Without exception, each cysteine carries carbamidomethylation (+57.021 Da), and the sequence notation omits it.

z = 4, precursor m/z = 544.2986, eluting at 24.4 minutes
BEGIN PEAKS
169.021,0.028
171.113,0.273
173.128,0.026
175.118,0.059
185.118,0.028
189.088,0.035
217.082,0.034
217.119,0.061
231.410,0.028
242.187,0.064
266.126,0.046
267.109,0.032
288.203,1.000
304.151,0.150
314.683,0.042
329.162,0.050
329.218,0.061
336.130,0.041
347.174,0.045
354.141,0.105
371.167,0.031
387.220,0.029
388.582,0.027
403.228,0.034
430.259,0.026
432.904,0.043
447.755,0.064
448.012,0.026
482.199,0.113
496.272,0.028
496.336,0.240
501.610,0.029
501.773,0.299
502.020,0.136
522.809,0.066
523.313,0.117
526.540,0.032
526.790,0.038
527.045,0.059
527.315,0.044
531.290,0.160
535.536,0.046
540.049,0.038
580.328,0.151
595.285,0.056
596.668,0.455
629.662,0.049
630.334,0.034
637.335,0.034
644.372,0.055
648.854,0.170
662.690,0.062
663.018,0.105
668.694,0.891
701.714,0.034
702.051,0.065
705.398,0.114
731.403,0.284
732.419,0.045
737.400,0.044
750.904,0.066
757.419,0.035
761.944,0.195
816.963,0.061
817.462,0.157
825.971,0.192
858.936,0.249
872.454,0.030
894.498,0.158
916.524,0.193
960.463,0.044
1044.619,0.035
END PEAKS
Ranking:
1. AVSEHQLLHDKGKSIQDLR, probability 99%
Mods: none
Precursor error: +2.3 ppm
Backbone bonds with an ion: 17 of 18
Organism: Homo sapiens
Order not fixed by the main ion series: S3-E4
Fragment assignments:
- b2, 171.113
- y1, 175.118
- int(SE-CO), 189.088
- int(SE), 217.082
- int(HQ), 266.126
- int(EH), 267.109
- y2, 288.203
- int(KSI), 329.218
- int(SEH-H2O), 336.130
- int(SEH), 354.141
- y10+++, 387.220
- y3, 403.228
- y7++, 430.259
- y11+++, 432.904
- int(SEHQ), 482.199
- y17++++, 501.773
- y17++++ M+1, 502.020
- y9++, 522.809
- y18++++, 526.540
- y18++++ M+1, 526.790
- y18++++ M+2, 527.045
- y4, 531.290
- precursor-NH3++++, 540.049
- y10++, 580.328
- y15+++, 596.668
- b17+++, 629.662
- y5, 644.372
- y11++, 648.854
- y17+++, 668.694
- y18+++, 701.714
- y18+++ M+1, 702.051
- y12++, 705.398
- y6, 731.403
- y13++, 761.944
- y14-H2O++, 816.963
- y14-NH3++, 817.462
- y14++, 825.971
- y15++, 894.498
- y8, 916.524
- y9, 1044.619

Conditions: Source species: Homo sapiens. Sample details: material: breast milk. Peptides were generated by digestion with trypsin. Fragmentation was carried out by HCD.